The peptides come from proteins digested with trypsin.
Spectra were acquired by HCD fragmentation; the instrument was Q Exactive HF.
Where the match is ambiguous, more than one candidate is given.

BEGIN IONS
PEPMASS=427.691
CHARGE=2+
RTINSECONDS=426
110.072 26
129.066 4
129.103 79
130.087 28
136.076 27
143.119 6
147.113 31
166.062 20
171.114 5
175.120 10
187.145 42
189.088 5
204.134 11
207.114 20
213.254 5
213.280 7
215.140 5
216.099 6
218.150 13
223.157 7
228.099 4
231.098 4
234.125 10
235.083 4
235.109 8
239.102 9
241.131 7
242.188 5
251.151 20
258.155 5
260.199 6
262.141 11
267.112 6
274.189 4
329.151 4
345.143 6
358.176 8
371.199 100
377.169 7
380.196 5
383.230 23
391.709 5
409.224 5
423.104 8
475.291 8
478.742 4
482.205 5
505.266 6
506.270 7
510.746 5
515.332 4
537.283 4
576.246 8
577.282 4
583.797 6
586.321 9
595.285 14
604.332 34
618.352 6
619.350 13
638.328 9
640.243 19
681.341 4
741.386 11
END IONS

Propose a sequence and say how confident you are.
TLC(+57.02)M(+15.99)DAK (prob. 0.98)

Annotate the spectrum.
ion	m/z
y1	147.113
y2	218.150
y5	640.243
y6 2+	377.169
b2	215.140
y1-H2O	129.103
y1-NH3	130.087
y5-CH4SO	576.246
a2	187.145

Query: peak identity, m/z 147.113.
m/z: 147.113 | Ion: y1 | Description: the last residue (K), charge 1+

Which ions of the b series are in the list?
b2.